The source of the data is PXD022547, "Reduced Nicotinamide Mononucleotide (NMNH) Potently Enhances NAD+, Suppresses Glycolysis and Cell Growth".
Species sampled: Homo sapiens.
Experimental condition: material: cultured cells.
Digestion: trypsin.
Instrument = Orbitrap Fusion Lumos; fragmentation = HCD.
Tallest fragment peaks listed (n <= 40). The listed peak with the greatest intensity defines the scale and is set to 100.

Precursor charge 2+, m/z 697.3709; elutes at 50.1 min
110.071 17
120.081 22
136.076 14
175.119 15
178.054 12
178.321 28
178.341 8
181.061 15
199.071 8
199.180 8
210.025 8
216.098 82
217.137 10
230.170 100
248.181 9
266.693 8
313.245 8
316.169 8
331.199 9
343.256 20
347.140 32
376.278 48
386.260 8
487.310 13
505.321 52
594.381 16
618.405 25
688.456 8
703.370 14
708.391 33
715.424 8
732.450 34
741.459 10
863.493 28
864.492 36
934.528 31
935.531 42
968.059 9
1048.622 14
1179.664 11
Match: SQMLAMNIEK[TMT6plex] (very high, 99%)
Precursor error: -2.5 ppm | Share of listed intensity explained: 53% | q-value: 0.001 | Taxon: Homo sapiens | Precursor neutral mass: 1392.727 Da | Order not fixed by the main ion series: S1-Q2
Peak identities:
199.07  b2-17
216.10  b2
230.17  whole tag
316.17  int MLA
347.14  b3
376.28  y1
487.31  y2-18
505.32  y2
618.41  y3
715.42  y4-17
732.45  y4
863.49  y5
934.53  y6